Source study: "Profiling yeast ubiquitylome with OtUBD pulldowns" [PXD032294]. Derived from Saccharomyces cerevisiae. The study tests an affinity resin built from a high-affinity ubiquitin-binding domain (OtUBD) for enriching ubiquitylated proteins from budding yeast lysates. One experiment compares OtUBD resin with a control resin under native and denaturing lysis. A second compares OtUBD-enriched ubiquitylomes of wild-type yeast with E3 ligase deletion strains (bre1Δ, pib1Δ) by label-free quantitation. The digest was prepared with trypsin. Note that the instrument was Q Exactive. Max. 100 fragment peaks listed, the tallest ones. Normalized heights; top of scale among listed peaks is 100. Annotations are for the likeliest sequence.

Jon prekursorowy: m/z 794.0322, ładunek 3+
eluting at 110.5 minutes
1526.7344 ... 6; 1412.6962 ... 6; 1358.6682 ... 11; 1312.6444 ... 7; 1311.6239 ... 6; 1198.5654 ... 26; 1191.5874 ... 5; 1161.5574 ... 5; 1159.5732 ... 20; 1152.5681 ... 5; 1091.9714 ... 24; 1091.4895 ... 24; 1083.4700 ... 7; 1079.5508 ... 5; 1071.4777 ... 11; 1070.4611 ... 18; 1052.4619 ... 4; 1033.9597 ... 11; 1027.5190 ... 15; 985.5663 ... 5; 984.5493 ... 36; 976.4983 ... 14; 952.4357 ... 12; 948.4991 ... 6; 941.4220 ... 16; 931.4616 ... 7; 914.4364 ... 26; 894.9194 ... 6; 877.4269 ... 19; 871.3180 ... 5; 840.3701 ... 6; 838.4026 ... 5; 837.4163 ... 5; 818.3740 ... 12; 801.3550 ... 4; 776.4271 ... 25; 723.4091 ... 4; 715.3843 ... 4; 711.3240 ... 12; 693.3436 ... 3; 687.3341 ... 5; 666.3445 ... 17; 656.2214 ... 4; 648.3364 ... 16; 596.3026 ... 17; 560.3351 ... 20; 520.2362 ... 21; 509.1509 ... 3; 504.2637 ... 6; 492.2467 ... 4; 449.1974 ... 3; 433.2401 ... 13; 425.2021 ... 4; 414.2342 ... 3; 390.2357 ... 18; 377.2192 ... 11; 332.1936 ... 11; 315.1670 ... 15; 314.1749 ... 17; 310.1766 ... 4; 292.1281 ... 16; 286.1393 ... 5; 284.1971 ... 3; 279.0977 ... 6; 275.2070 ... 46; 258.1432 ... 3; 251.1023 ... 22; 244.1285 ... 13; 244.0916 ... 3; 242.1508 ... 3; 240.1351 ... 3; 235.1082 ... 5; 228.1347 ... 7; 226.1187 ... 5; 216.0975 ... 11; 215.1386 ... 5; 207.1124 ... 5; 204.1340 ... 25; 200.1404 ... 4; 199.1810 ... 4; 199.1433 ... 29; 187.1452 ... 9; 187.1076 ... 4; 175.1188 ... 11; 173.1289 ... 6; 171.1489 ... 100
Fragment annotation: 204.1340 is y2; 332.1936 is y3; 433.2401 is y4; 596.3026 is y5; 711.3240 is y6; 840.3701 is y7; 941.4220 is y8; 1070.4611 is y9; 1198.5654 is y10; 1311.6239 is y11; 1412.6962 is y12; 1526.7344 is y13; 837.4163 is y14²⁺; 894.9194 is y15²⁺; 952.4357 is y16²⁺; 1033.9597 is y17²⁺; 1091.4895 is y18²⁺; 199.1433 is b2; 314.1749 is b3; 187.1076 is y2-NH3; 315.1670 is y3-NH3; 1052.4619 is y9-H2O; 171.1489 is a2; 509.1509 is internal-DYDD
Proposed peptide: VVDYDDFNTLKETEDYTQGK [0.99]
Calculated monoisotopic mass: 2379.0754 Da
Precursor mass error: -0.3 ppm
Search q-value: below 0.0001
Organism: Saccharomyces cerevisiae
Neutral mass: 2379.075 Da
Residues the ladder does not order: G19-K20